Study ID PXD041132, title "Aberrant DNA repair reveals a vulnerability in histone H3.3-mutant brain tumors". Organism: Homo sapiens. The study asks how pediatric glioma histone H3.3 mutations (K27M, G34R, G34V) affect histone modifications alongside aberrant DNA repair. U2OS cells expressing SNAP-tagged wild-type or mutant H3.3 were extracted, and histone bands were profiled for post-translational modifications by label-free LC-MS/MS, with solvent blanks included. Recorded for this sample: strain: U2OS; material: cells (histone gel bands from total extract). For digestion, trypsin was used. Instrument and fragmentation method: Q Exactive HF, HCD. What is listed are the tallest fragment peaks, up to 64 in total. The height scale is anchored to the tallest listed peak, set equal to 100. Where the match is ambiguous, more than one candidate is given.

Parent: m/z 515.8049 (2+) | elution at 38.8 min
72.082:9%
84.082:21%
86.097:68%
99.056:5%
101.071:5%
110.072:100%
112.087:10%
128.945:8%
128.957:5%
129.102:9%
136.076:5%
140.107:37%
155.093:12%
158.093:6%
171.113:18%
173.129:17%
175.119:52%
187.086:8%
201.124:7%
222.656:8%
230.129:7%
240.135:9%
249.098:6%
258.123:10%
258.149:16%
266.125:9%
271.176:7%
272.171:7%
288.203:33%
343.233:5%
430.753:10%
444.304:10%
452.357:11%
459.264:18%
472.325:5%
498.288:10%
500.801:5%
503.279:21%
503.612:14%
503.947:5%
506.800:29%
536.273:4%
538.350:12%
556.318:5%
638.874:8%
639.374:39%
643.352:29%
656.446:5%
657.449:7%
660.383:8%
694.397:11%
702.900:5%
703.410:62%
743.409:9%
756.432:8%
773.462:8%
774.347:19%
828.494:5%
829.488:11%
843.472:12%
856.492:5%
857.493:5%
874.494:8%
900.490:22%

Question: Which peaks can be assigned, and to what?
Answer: 175.12 is y1 +R, 288.20 is y2 +L, 444.30 is y3 +R, 660.38 is y5 +SE, 773.46 is y6 +L, 430.75 is y7++ +S, 459.26 is y8++ +G, 171.11 is b2 +LG, 258.15 is b3 +S, 743.41 is b7, 856.49 is b8 +L, 158.09 is y1-NH3, 271.18 is y2-NH3, 556.32 is y4-NH3, 643.35 is y5-NH3, 756.43 is y6-NH3, 843.47 is y7-NH3, 900.49 is y8-NH3, 240.14 is b3-H2O, 828.49 is a8, 506.80 is prec-H2O++, 86.10 is immonium L/I, 112.09 is immonium R-NH3, 857.49 is b8 M+1

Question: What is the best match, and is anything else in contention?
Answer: LGSLSERLR (confidence 99%)

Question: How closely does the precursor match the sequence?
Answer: The error is +2.1 ppm relative to the theoretical m/z of 515.8038.

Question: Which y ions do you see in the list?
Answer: y1, y2, y3, y5, y6, y7 and y8.